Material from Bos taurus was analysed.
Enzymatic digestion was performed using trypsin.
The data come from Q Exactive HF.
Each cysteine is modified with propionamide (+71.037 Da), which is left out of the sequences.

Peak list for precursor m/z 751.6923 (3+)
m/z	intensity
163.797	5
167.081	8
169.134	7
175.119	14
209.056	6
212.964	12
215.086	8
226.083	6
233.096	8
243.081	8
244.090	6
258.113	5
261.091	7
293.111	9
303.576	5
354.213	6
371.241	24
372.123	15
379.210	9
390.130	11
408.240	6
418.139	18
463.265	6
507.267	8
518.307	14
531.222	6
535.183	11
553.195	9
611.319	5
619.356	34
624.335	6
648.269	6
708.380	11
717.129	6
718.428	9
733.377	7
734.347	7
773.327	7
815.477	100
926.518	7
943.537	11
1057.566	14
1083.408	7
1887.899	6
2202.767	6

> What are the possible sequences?
EMEYICNELNQPVTFPVR
Probability: 99%
Other possibilities: -

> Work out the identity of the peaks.
y1 at 175.119; int NE-H2O at 226.083; a2 at 233.096; b2-H2O at 243.081; int NE at 244.090; b2 at 261.091; int EY at 293.111; y3-NH3 at 354.213; y3 at 371.241; b3-H2O at 372.123; b3 at 390.130; y7^2+ at 408.240; int CNE at 418.139; y8-H2O^2+ at 463.265; y4 at 518.307; int ICNE at 531.222; b4-H2O at 535.183; b4 at 553.195; y5 at 619.356; b5-H2O at 648.269; y6 at 718.428; y7 at 815.477; y8-NH3 at 926.518; y8 at 943.537; y9 at 1057.566; b8 at 1083.408

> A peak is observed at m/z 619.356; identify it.
The peak at m/z 619.356 is assigned to y5, which represents the last 5 residues (TFPVR), charge 1+.